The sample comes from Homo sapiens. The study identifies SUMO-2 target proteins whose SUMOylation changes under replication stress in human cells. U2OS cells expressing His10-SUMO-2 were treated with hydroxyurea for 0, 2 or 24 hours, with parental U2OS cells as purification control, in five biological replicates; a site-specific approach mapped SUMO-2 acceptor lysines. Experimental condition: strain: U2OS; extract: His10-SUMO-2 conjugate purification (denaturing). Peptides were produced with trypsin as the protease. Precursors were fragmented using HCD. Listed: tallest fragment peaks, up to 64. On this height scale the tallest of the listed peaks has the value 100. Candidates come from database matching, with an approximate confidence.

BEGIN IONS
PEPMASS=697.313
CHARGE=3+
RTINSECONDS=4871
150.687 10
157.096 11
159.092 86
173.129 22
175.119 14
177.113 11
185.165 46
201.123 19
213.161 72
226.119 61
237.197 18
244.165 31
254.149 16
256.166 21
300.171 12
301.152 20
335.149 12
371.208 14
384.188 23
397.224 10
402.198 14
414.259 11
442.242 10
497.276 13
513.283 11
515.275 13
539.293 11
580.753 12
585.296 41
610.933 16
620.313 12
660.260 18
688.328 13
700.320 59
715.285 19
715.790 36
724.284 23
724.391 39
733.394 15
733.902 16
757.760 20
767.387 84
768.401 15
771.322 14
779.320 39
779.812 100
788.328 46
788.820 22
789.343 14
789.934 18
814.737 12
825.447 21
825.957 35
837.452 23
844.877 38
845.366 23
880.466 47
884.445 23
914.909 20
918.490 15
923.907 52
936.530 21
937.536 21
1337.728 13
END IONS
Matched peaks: 175.119 [y1]; 335.149 [y2]; 585.296 [y4]; 700.320 [y5]; 884.445 [y7]; 660.260 [y10 2+]; 724.284 [y11 2+]; 788.328 [y12 2+]; 844.877 [y13 2+]; 923.907 [y15 2+]; 301.152 [b3]; 402.198 [b4]; 515.275 [b5]; 715.285 [y11-H2O 2+]; 715.790 [y11-NH3 2+]; 779.320 [y12-H2O 2+]; 779.812 [y12-NH3 2+]; 914.909 [y15-H2O 2+]; 226.119 [b2-H2O]; 384.188 [b4-H2O]; 497.276 [b5-H2O]
Best hit: [Carbamyl]-SLGTIQQC[Carbamidomethyl]C[Carbamidomethyl]DAIDHLC[Carbamidomethyl]R (confidence 99%)
Monoisotopic mass: 2088.9139 Da | Explained intensity: 41% | Bonds covered: 11 of 16 | Protein: DNA-dependent protein kinase catalytic subunit (PRKDC, P78527) | Location: 1120-1136 | Taxon: Homo sapiens | Order not fixed by the main ion series: S1-L2, C8-D10, A11-I12, H14-L15